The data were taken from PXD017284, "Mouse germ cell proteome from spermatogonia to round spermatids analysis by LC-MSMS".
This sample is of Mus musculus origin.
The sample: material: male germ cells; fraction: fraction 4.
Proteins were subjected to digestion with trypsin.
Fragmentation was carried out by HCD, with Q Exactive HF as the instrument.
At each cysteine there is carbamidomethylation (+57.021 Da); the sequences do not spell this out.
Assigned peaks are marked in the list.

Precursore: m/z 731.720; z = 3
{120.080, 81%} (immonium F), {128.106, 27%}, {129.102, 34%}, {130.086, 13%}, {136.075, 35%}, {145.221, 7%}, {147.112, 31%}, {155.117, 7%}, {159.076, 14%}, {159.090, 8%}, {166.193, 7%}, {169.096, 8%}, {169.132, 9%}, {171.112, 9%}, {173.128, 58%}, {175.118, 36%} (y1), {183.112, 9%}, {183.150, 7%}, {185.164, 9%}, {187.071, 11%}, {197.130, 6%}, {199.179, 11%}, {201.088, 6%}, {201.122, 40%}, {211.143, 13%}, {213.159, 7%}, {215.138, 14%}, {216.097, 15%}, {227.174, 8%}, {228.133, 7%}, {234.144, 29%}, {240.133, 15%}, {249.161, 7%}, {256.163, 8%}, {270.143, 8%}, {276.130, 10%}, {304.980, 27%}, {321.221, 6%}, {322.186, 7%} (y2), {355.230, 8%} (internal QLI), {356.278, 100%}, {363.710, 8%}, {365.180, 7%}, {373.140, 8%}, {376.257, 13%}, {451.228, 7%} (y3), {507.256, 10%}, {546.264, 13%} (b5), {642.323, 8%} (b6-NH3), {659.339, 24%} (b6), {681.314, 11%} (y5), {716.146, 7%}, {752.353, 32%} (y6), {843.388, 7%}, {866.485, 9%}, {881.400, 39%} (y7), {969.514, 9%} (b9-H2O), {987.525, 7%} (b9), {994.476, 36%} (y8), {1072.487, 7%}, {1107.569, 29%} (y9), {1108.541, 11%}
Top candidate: QAAFQLISQVILEATEEFR (prob. 99%)
Calculated monoisotopic mass: 2192.1477 Da | Share of listed intensity explained: 32% | Bonds covered: 11 of 18 | Stretches of unproven order: Q1-Q5, I7-Q9, T15-E16